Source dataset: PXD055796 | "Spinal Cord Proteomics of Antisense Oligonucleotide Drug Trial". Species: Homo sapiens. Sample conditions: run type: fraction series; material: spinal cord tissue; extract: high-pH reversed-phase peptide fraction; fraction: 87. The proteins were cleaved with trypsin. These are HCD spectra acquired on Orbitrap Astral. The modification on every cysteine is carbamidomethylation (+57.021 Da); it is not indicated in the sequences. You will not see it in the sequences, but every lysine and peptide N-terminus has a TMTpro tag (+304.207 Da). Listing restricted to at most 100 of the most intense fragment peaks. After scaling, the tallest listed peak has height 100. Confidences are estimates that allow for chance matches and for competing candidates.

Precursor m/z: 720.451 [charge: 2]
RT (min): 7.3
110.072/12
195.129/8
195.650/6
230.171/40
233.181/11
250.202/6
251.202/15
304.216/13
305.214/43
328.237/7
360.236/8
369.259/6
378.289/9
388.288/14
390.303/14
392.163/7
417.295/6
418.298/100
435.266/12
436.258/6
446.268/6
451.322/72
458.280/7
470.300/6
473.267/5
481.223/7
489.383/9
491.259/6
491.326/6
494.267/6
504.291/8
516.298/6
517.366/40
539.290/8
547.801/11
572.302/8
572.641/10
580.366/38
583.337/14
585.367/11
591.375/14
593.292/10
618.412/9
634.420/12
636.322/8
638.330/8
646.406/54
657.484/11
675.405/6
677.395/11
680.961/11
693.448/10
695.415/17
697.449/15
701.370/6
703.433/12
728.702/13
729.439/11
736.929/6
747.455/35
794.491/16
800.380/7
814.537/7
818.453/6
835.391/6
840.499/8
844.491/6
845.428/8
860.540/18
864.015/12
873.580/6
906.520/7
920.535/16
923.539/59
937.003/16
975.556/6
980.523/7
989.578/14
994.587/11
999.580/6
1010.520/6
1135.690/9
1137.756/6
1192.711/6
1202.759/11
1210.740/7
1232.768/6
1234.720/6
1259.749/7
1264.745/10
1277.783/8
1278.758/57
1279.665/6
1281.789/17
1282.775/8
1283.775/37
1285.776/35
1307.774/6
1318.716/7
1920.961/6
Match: IVETIEK
Posterior probability: 50%
Runners-up: LVETLEK (50%)
The sequence fits with Ile and with Leu.
Observed mass: 1438.887 Da
Interpreted peaks for the first candidate:
305.214,intact tag
390.303,a1
418.298,b1
451.322,y1
517.366,b2
580.366,y2
618.412,a3
646.406,b3
693.448,y3
729.439,b4-H2O
747.455,b4
794.491,y4
860.540,b5
906.520,y5-NH3
923.539,y5
989.578,b6